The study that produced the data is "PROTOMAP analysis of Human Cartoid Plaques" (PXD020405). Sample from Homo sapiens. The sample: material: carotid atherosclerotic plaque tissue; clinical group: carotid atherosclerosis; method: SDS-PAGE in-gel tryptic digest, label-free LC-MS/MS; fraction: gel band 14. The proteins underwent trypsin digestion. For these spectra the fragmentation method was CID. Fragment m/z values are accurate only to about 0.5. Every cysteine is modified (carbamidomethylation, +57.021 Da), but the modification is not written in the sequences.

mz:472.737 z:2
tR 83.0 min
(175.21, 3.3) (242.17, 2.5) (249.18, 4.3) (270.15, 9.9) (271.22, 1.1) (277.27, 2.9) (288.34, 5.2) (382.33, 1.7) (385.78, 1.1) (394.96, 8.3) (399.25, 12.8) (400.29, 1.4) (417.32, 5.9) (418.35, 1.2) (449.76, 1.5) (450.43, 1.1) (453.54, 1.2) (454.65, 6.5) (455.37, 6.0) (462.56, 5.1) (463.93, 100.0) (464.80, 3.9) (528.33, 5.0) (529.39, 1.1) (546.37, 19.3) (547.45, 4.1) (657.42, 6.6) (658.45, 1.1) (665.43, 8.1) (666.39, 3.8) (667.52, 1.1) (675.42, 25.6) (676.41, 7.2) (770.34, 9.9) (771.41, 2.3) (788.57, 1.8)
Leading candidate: (+27.99)-QLEEELR
Confidence: 0.90
Mods: formylation on the N-terminus
Formula: C39H65N11O16
Theoretical neutral mass: 943.4611 Da
Matched intensity: 76%
Cleavages seen: 6 of 6
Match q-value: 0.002
Peaks accounted for: 175.21 (y1), 242.17 (a2), 270.15 (b2), 288.34 (y2), 394.96 (y6(2+)), 399.25 (b3), 417.32 (y3), 418.35 (y3 isotope), 463.93 (precursor-H2O(2+)), 546.37 (y4), 547.45 (y4 isotope), 675.42 (y5), 676.41 (y5 isotope), 770.34 (b6)